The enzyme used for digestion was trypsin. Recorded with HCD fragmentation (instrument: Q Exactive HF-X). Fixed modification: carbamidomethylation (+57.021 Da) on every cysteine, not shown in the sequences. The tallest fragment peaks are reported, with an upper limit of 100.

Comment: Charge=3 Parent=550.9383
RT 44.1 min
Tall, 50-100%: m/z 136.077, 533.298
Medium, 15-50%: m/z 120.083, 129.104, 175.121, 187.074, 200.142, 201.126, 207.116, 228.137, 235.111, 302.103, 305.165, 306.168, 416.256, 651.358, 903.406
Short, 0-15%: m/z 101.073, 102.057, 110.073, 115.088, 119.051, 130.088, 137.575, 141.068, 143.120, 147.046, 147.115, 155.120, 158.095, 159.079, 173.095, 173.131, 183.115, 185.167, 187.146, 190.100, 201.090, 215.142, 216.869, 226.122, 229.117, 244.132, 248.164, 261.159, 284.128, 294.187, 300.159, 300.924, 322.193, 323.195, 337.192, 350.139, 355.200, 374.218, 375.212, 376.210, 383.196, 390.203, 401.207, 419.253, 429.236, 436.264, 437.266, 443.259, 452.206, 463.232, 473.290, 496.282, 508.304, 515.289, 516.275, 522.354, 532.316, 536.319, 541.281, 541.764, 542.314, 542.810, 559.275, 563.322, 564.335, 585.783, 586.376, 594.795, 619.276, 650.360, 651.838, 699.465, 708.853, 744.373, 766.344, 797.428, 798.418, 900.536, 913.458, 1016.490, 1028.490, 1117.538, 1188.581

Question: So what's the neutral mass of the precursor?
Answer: The m/z less the proton mass (1.00728), all multiplied by 3, is 1649.793 Da.

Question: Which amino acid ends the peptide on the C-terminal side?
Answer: It is lysine (K).

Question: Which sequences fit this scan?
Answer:
1. YADIATIHFNDENK [99%]

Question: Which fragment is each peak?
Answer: 147.115 (y1), 261.159 (y2), 390.203 (y3), 619.276 (y5), 766.344 (y6), 903.406 (y7), 452.206 (y7^2+), 1016.490 (y8), 1117.538 (y9), 559.275 (y9^2+), 1188.581 (y10), 594.795 (y10^2+), 708.853 (y12^2+), 744.373 (y13^2+), 235.111 (b2), 350.139 (b3), 129.104 (y1-18), 130.088 (y1-17), 244.132 (y2-17), 585.783 (y10-18^2+), 207.116 (a2), 300.159 (int ADI), 401.207 (int DIAT), 102.057 (imm E), 110.073 (imm H), 120.083 (imm F), 136.077 (imm Y)

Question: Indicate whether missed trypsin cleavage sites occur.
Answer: Zero.

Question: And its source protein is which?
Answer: Glycosyl transferase family 2 (CKN69_00200, A0A2R7ZX93, Carnobacterium divergens), residues 54 to 67.

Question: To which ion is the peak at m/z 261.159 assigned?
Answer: The signal at m/z 261.159 corresponds to y2, namely the last 2 residues (NK), charge 1+.

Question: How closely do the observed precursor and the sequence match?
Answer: The m/z should be 550.9301 in theory, so the error is +14.8 ppm.